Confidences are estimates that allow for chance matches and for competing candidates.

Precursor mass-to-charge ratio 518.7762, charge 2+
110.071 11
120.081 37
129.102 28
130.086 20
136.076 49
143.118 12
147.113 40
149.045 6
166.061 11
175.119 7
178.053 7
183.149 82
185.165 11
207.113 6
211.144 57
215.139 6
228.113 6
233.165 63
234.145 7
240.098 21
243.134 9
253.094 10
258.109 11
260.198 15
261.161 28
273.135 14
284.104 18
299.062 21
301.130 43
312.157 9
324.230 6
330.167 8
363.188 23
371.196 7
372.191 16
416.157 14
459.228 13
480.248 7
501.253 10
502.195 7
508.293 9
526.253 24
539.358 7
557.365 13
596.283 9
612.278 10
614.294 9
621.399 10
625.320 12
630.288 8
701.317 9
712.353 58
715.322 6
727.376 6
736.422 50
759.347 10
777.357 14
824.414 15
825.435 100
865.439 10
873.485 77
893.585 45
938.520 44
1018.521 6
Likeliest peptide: YHDLTFLK
Certainty: very strong, 99%
Molecular formula: C50H73N11O13 | Calculated monoisotopic mass: 1035.5389 Da | Error: -1.0 ppm | Explained intensity: 35% | Backbone bonds with an ion: 6 of 7 | Source protein: Nucleolar pre-ribosomal-associated protein 1 (Urb1, Q571H0) | Position in protein: 1439-1446 | Protein's organism: Mus musculus | Measured neutral mass: 1035.538 Da | Stretches of unproven order: L4-T5
Matched peaks:
y7+: 873.49
y6+: 736.42
Y immonium: 136.08
b2+: 301.13
y1+: 147.11
F immonium: 120.08
y1-H2O+: 129.10
y1-NH3+: 130.09
y2+: 260.20
a2+: 273.14
b6+: 777.36
b3+: 416.16
H immonium: 110.07
y5+: 621.40
b5-H2O+: 612.28
b6-H2O+: 759.35
internal-DLT-H2O: 312.16
internal-DLT: 330.17
b5+: 630.29

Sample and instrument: Species: Mus musculus. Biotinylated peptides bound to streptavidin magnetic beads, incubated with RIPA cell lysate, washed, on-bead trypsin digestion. Peptides were produced with trypsin as the protease. Data were collected on Orbitrap Fusion Lumos. Peaks come from MaxQuant's processed lists, in which most multiply charged fragments are given as 1+.